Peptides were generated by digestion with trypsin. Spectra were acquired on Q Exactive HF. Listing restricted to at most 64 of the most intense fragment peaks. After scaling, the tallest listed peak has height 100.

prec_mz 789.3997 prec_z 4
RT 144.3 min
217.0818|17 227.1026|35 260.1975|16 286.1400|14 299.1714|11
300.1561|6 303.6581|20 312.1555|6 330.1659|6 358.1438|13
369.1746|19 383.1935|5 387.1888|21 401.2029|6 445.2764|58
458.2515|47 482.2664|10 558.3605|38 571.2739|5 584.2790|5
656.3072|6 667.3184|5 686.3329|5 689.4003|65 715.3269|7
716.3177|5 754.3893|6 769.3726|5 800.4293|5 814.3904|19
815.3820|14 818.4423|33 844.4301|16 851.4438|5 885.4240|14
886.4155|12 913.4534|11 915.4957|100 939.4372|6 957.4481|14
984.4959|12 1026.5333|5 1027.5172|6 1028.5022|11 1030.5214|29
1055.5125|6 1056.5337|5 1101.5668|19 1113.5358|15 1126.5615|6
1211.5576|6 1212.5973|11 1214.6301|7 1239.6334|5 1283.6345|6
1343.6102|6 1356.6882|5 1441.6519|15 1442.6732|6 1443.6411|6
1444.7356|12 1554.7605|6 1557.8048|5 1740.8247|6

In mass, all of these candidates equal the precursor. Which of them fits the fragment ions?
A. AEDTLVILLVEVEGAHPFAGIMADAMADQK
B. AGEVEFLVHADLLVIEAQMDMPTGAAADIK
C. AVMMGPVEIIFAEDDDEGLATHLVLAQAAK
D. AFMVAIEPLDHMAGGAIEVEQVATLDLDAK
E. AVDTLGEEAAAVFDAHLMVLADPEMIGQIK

Candidate E: AVDTLGEEAAAVFDAHLMVLADPEMIGQIK.

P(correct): 0.99
What each peak is: 217.0818: internal DT, 227.1026: internal PE, 260.1975: y2, 286.1400: b3, 299.1714: internal IGQ, 300.1561: internal LGE, 312.1555: internal DTL-H2O, 330.1659: internal DTL, 358.1438: internal PEM, 369.1746: b4-H2O, 387.1888: b4, 401.2029: internal TLGE, 445.2764: y4, 458.2515: y8^2, 482.2664: b5-H2O, 558.3605: y5, 656.3072: internal PEMIGQ, 686.3329: b7, 689.4003: y6, 800.4293: y7-H2O, 815.3820: b8, 818.4423: y7, 886.4155: b9, 915.4957: y8, 939.4372: b10-H2O, 957.4481: b10, 1027.5172: b20^2, 1028.5022: b11, 1030.5214: y9, 1101.5668: y10, 1126.5615: y21-NH3^2, 1214.6301: y11, 1442.6732: b15-H2O, 1444.7356: y13